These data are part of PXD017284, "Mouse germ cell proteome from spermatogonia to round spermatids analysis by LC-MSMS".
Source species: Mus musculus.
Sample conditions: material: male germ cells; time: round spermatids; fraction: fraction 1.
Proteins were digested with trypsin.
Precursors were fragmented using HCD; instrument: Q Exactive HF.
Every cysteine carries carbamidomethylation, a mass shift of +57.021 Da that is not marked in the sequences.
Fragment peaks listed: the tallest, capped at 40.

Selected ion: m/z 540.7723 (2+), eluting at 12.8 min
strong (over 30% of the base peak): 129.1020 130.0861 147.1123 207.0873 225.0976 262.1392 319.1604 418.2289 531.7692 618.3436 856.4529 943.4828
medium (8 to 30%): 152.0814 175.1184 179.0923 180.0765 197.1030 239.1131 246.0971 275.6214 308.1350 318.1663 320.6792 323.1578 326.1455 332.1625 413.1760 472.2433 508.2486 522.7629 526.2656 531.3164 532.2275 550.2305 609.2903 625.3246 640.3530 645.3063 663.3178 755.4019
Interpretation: HSTHSLVGDK
Confidence: 99%
Chemical formula: C45H73N15O16 | Theoretical neutral mass: 1079.5360 Da | Precursor error: -5.5 ppm | Bonds covered: 9 of 9 | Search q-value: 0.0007 | From protein: Threonine synthase-like 1 (Thnsl1, Q8BH55) | Protein's organism: Mus musculus | Order not shown by the fragments: none
Labelled peaks:
y1 147.1123
y2 262.1392
y3 319.1604
y4 418.2289
y5 531.3164
y6 618.3436
y7 755.4019
y8 856.4529
y9 943.4828
y9 2+ 472.2433
b2 225.0976
b3 326.1455
b5 550.2305
b5 2+ 275.6214
b6 663.3178
b6 2+ 332.1625
y1-H2O 129.1020
y1-NH3 130.0861
b2-H2O 207.0873
b3-H2O 308.1350
b5-H2O 532.2275
b6-H2O 645.3063
b6-H2O 2+ 323.1578
a2 197.1030
precursor-H2O 2+ 531.7692
int. TH 239.1131
int. STHS 413.1760